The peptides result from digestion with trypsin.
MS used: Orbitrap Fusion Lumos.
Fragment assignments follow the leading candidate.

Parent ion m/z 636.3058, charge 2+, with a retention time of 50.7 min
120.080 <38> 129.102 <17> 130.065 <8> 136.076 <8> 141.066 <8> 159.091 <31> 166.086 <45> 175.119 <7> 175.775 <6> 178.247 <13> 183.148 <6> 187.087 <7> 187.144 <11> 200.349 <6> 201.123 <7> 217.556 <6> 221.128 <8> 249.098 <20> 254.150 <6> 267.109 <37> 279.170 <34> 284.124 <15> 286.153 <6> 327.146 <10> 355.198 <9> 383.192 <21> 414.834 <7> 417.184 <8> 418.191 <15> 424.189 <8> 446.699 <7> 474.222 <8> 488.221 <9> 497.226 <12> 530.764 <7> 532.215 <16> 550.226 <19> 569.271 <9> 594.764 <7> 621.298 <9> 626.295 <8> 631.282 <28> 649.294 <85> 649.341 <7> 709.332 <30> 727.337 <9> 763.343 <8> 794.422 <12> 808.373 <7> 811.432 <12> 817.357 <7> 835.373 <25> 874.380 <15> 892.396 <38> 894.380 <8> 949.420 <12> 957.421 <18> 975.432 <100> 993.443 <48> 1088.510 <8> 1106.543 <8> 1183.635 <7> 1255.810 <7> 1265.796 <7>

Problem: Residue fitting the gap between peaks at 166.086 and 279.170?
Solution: The interval measures 113.084 and matches leucine or isoleucine (L/I), residue mass 113.084.

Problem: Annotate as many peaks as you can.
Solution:
166.086 y1 +F
279.170 y2 +I
267.109 b2 +EH
550.226 b5 +PAD
649.294 b6 +V
835.373 b7 +W
418.191 b7^2+
892.396 b8 +G
446.699 b8^2+
993.443 b9 +T
497.226 b9^2+
249.098 b2-H2O
417.184 b4-H2O
532.215 b5-H2O
631.282 b6-H2O
817.357 b7-H2O
874.380 b8-H2O
975.432 b9-H2O
488.221 b9-H2O^2+
1088.510 b10-H2O
621.298 a6
284.124 PAD internal
286.153 VW internal
383.192 PADV internal
569.271 PADVW internal
626.295 PADVWG internal
120.080 F immonium
159.091 W immonium

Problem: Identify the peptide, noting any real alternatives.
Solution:
1. EHPADVWGTIF | 99%

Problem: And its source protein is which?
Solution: MotA/TolQ/ExbB proton channel family protein (CLI71_07610, A0A0H5B5E1), residues 55 to 65 (shared; other genes: 1).